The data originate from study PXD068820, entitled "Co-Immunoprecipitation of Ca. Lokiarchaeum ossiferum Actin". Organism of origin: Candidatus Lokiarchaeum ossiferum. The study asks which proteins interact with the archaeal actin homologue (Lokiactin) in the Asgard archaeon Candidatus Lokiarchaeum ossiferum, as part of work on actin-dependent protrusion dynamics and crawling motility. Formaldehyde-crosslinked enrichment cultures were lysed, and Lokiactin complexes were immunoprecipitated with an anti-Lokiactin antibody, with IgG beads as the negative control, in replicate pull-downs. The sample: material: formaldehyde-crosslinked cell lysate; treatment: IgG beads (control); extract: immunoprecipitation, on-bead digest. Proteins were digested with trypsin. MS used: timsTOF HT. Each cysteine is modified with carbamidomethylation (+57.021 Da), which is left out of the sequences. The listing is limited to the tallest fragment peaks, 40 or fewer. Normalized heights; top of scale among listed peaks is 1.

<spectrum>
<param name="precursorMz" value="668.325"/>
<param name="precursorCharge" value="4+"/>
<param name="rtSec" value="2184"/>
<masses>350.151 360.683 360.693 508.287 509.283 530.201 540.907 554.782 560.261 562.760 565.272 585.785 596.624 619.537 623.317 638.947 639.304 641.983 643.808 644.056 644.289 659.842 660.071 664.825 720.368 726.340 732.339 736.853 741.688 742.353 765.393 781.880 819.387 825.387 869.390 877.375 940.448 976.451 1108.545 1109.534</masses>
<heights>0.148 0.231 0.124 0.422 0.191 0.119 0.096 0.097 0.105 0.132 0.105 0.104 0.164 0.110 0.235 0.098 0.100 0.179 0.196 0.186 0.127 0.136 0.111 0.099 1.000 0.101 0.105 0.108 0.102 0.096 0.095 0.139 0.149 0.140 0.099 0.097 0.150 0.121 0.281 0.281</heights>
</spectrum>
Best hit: VVDHNYASHTYFKPAGYPDGIYR
Reliability: 0.90
PTMs: none
Chemical formula: C124H172N32O35
Intensity explained: 49%
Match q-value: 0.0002
Protein's organism: Candidatus Lokiarchaeum
Precursor neutral mass: 2669.271 Da
Ions assigned:
508.287: y4
623.317: y5
720.368: y6
360.683: y6(2+)
940.448: y8
1108.545: y10
554.782: y10(2+)
565.272: b5
562.760: b10(2+)
644.289: b11(2+)
781.880: b13(2+)
596.624: b16(3+)
869.390: b8-NH3
530.201: internal DHNY